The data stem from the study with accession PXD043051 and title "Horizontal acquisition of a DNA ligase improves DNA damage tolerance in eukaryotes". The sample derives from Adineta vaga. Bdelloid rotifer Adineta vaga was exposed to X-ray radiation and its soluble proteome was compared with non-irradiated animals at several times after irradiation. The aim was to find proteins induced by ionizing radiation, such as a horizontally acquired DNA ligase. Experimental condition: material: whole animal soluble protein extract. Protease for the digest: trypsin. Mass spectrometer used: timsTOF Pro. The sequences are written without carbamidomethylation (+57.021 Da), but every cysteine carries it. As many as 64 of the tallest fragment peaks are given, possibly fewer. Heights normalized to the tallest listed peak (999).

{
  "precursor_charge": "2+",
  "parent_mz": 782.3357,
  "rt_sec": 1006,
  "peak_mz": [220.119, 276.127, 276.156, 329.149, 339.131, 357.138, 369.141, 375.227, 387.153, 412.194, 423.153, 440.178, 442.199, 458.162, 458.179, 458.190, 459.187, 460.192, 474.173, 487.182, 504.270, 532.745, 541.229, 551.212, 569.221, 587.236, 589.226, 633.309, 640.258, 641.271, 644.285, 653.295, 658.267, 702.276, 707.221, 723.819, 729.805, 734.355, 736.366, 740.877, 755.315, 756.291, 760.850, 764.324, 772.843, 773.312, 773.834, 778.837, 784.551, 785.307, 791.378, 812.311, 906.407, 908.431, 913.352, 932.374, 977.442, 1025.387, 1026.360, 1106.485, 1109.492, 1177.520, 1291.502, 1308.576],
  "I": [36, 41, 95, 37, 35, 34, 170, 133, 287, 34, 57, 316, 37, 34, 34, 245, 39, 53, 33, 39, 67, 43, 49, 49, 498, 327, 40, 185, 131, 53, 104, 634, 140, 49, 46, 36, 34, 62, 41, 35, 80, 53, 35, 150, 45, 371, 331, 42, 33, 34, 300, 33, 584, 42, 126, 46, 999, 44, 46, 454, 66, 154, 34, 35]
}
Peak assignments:
* 276.156 = y2
* 375.227 = y3
* 504.270 = y4
* 633.309 = y5
* 734.355 = y6
* 791.378 = y7
* 906.407 = y8
* 977.442 = y9
* 1106.485 = y10
* 1177.520 = y11
* 653.295 = y12(2+)
* 387.153 = b3
* 458.190 = b4
* 587.236 = b5
* 658.267 = b6
* 644.285 = y12-18(2+)
* 369.141 = b3-18
* 440.178 = b4-18
* 569.221 = b5-18
* 640.258 = b6-18
* 812.311 = b8-18
* 913.352 = b9-18
* 773.834 = precursor-17(2+)
What it could be:
* EEQAEADGTEEVEK, probability 95%
* EEQAEADGTEDIEK, probability 5%
Matched intensity: 75%
Bond coverage: 11 of 13
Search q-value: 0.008
Neutral mass: 1562.657 Da